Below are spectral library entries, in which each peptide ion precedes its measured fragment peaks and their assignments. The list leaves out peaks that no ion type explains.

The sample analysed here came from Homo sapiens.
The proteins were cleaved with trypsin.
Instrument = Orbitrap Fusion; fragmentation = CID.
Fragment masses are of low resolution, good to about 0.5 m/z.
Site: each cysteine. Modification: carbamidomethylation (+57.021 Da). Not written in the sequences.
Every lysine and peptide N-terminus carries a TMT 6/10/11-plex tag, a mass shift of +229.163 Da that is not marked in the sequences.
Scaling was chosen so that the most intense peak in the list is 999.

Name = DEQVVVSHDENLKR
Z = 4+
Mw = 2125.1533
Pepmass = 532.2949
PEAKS
381.06 (125) (y7+++)
443.22 (123) (y9+++)
444.87 (121) (y5++)
474.32 (25) (b2+)
476.16 (197) (y10+++)
571.10 (209) (y7++)
602.35 (231) (b3+)
614.76 (689) (y8++)
664.25 (999) (y9++)
701.31 (295) (b4+)
702.30 (89) (b4+ isotope)
713.86 (390) (y10++)
800.25 (104) (b5+)
801.29 (53) (b5+ isotope)
END
Estimated probability: 0.99

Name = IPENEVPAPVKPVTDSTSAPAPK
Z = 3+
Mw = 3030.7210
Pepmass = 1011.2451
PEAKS
343.32 (249) (b1+)
473.30 (406) (y2+)
641.34 (343) (y4+)
712.28 (101) (y5+)
812.34 (218) (b5+)
816.93 (500) (b11++)
878.98 (200) (y13++)
911.40 (375) (b6+)
912.38 (107) (b6+ isotope)
928.61 (89) (y14++)
956.75 (91) (b14-H2O++)
965.54 (159) (b14++)
968.16 (86) (y15-H2O++)
976.95 (424) (y15++)
987.37 (395) (y8+)
988.45 (137) (y8+ isotope)
1023.11 (260) (b15++)
1060.95 (999) (y17++)
1102.49 (107) (y9+)
1187.13 (188) (b19-H2O++)
1196.07 (454) (b19++)
1280.61 (164) (b21++)
1345.65 (840) (y22++)
1399.71 (411) (y12+)
1400.65 (136) (y12+ isotope)
END
Estimated probability: 0.99